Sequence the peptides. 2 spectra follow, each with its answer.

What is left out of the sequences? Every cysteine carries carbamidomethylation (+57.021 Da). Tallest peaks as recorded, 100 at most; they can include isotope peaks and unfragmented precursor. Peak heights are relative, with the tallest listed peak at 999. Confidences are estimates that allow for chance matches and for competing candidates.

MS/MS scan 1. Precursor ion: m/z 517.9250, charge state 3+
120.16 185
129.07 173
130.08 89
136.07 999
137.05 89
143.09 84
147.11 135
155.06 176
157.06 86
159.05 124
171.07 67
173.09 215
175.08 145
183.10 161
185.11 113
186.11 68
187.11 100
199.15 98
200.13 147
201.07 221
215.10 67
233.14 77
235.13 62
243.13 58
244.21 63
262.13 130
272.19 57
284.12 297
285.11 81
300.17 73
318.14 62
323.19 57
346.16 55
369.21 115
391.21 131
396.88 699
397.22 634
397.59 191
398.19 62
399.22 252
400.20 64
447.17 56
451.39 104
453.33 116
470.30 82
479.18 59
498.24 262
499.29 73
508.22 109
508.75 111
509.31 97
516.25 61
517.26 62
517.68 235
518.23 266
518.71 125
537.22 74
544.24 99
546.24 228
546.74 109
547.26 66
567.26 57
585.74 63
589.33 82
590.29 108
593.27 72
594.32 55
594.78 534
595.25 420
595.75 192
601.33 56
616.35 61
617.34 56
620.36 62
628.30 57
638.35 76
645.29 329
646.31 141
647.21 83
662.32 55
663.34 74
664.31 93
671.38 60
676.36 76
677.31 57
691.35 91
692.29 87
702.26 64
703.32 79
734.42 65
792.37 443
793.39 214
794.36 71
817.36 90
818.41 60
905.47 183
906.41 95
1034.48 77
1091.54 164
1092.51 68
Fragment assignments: y(1) = 175.08 | y(2) = 262.13 | y(3) = 399.22 | y(3)++ = 200.13 | y(4) = 498.24 | y(5) = 645.29 | y(5)++ = 323.19 | y(6) = 792.37 | y(6)++ = 396.88 | y(7) = 905.47 | y(7)++ = 453.33 | y(8) = 1034.48 | y(9) = 1091.54 | y(9)++ = 546.24 | y(10)++ = 594.78 | y(11)++ = 676.36 | b(2) = 201.07 | y(1)-H2O = 157.06 | y(2)-H2O = 244.21 | y(5)-NH3 = 628.30 | a(2) = 173.09 | immonium F = 120.16 | immonium Y = 136.07 | y(3) iso1 = 400.20 | y(4) iso1 = 499.29 | y(5) iso1 = 646.31 | y(6) iso1 = 793.39 | y(7) iso1 = 906.41 | y(9) iso1 = 1092.51
Top candidate: EAYPGEIFFVHSR
Confidence: 0.99
Precursor neutral mass: 1550.753 Da

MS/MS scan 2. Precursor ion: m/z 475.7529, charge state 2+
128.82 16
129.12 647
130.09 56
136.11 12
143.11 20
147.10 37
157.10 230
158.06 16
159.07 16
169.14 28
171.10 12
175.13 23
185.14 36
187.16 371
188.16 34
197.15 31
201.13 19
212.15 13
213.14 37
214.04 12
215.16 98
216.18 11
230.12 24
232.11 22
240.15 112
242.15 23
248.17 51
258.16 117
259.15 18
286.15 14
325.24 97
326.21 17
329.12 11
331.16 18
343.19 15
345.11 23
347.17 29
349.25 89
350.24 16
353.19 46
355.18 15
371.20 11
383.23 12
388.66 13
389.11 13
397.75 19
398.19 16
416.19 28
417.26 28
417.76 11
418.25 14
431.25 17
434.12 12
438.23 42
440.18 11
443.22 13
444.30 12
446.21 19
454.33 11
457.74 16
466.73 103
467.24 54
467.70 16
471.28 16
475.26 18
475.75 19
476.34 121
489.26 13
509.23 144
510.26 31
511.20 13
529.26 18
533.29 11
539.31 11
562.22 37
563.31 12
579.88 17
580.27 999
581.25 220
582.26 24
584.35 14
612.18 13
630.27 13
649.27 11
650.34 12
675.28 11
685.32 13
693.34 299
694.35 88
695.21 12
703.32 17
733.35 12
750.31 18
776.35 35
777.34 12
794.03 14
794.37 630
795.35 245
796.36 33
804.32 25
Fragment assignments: y(1) = 147.10 | y(2) = 248.17 | y(3) = 349.25 | y(4) = 509.23 | y(5) = 580.27 | y(6) = 693.34 | y(6)++ = 347.17 | y(7) = 794.37 | b(2) = 157.10 | b(3) = 258.16 | b(8) = 804.32 | y(5)-H2O = 562.22 | b(3)-H2O = 240.15 | b(4)-H2O = 353.19 | a(2) = 129.12 | p-H2O++ = 466.73 | y(3) iso1 = 350.24 | y(4) iso1 = 510.26 | y(5)-H2O iso1 = 563.31 | y(5) iso1 = 581.25 | y(6) iso1 = 694.35 | y(7) iso1 = 795.35
Top candidate: GVTIACTTK
Confidence: 0.98
Precursor neutral mass: 949.491 Da

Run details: Digestion of the proteins employed trypsin. Mass spectrometer: Orbitrap Fusion. Fragments were measured at unit resolution, so match them within 0.5 m/z.